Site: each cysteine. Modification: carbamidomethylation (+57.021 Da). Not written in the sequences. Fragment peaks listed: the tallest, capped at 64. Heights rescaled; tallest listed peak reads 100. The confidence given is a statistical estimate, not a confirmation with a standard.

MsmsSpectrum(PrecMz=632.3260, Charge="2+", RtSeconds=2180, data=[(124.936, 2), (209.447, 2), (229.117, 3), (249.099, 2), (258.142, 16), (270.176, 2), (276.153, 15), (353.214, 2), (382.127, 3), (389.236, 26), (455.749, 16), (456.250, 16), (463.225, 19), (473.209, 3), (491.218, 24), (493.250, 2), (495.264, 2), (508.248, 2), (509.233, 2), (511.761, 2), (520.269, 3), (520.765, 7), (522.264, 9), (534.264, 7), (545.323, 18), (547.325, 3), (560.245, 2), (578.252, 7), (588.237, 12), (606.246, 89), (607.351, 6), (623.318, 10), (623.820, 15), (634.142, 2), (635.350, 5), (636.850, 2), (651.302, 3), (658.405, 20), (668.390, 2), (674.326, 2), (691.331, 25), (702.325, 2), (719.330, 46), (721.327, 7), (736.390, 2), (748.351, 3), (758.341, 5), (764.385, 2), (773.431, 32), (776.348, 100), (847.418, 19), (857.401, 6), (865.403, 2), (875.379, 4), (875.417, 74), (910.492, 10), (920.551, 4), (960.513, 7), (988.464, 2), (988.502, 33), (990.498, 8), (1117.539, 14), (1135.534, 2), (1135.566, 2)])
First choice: [Gln->pyro-Glu]-QLEHDIGVLEK
Conf.: 0.50
Runners-up: [Gln->pyro-Glu]-QLEHDIGVIEK - 0.50
The sequence fits with Ile and with Leu.
Neutral mass: 1262.637 Da
What each peak is (first sequence):
229.117 internal DI
258.142 y2-H2O
270.176 internal IGV
276.153 y2
389.236 y3
455.749 y8++
456.250 y8++ isotope
463.225 a4
473.209 b4-H2O
491.218 b4
511.761 y9-NH3++
520.269 y9++
545.323 y5
578.252 a5
588.237 b5-H2O
606.246 b5
623.318 p-H2O++
623.820 p-NH3++
658.405 y6
691.331 a6
719.330 b6
748.351 a7
758.341 b7-H2O
773.431 y7
776.348 b7
847.418 a8
857.401 b8-H2O
875.417 b8
910.492 y8
988.502 b9
1117.539 b10

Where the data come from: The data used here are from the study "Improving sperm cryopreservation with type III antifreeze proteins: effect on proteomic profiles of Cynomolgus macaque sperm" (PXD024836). Sample conditions: organism: Macaca fascicularis; material: sperm. The digesting enzyme was trypsin. The experiment used timsTOF Pro as its mass spectrometer.